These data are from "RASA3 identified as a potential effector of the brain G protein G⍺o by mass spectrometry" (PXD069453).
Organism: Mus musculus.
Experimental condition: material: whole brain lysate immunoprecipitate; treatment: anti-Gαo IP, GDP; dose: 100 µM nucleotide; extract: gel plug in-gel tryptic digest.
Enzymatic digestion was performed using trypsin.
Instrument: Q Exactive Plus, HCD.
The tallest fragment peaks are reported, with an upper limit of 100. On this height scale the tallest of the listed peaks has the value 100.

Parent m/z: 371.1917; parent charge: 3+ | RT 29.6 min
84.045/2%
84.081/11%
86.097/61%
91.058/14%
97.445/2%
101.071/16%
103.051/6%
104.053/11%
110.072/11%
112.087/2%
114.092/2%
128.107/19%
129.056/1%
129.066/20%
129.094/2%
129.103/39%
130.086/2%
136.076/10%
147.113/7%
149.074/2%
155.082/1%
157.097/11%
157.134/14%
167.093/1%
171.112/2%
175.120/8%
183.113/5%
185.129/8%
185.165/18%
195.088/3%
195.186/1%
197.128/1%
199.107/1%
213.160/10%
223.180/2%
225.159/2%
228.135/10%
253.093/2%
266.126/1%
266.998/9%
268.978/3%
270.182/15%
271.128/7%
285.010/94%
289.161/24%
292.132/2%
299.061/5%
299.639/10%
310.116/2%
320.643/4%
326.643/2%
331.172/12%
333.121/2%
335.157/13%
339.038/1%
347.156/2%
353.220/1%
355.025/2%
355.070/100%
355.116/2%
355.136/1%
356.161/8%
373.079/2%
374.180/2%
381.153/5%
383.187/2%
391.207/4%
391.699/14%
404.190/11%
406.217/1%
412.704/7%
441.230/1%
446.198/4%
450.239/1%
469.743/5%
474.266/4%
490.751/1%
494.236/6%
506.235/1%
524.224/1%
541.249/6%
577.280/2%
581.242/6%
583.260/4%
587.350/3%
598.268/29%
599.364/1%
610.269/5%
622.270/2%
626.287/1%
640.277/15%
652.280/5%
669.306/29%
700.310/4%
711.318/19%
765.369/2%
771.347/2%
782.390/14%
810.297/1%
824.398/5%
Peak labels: 86.10: immonium L/I; 110.07: immonium H; 112.09: immonium R-NH3; 175.12: y1; 271.13: y4²⁺; 289.16: y2; 299.64: y5²⁺; 404.19: y3; 524.22: y4-NH3; 541.25: y4; 581.24: y5-NH3; 598.27: y5
Match: LLWTGHDNR (secure)
Modified residues: none
Elemental formula: C49H74N16O14
Monoisotopic mass: 1110.5570 Da
Share of listed intensity explained: 20%
Bonds covered: 5 of 8
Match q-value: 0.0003
Organism: Mus musculus
Observed mass: 1110.553 Da
Order taken from the database: L1-T4